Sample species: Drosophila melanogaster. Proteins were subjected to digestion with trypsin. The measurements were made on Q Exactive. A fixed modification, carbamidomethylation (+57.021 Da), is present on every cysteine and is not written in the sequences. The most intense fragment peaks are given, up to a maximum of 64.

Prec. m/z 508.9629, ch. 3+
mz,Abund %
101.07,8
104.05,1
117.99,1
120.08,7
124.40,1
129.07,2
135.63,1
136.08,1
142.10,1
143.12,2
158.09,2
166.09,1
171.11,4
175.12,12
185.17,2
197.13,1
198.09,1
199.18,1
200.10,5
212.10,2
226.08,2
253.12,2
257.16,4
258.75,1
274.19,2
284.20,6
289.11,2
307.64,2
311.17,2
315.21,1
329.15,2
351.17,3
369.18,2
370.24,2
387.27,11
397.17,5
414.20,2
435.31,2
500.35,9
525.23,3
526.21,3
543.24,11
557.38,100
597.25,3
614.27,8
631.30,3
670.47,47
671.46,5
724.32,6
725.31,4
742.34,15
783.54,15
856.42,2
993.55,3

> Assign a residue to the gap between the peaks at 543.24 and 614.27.
With a residue mass of 71.04, alanine (A) matches the gap of 71.03.

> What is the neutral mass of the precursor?
(m/z − 1.00728) × 3 = 1523.867 Da.

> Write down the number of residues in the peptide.
Residue count: 14.

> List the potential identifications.
QDGLEAQLLGIIVR [99%]

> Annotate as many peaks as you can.
175.12 = y1 +R, 274.19 = y2 +V, 387.27 = y3 +I, 500.35 = y4 +I, 557.38 = y5 +G, 670.47 = y6 +L, 783.54 = y7 +L, 414.20 = b4, 543.24 = b5 +E, 614.27 = b6 +A, 742.34 = b7 +Q, 158.09 = y1-NH3, 257.16 = y2-NH3, 370.24 = y3-NH3, 226.08 = b2-H2O, 397.17 = b4-NH3, 525.23 = b5-H2O, 526.21 = b5-NH3, 597.25 = b6-NH3, 724.32 = b7-H2O, 725.31 = b7-NH3, 101.07 = a1, 143.12 = internal GL-CO, 171.11 = internal GL, 200.10 = internal AQ, 284.20 = internal LLG, 329.15 = internal EAQ